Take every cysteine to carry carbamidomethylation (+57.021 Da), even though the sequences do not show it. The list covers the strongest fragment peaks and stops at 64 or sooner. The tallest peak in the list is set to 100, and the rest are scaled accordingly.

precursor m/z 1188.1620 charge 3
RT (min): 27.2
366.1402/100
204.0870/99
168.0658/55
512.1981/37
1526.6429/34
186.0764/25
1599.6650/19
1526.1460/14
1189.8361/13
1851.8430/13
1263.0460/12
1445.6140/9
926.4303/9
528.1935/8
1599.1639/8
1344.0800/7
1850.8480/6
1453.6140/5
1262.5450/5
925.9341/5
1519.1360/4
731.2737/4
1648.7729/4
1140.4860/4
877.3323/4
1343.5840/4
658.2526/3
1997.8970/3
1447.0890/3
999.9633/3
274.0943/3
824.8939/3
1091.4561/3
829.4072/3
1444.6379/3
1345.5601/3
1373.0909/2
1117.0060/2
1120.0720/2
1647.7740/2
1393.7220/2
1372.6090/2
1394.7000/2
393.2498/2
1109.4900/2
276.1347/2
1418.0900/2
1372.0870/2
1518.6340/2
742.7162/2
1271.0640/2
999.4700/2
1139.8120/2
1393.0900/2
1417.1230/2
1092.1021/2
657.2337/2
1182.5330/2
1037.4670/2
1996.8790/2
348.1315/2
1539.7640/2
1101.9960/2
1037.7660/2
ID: no confident match
Neutral mass: 3561.464 Da

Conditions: Organism(s): Homo sapiens. Recorded for this sample: extract: anti-MSLN affinity-purified shed MSLN, trypsin digest; fraction: fraction 5. For digestion, trypsin was used. MS instrument: Orbitrap Fusion.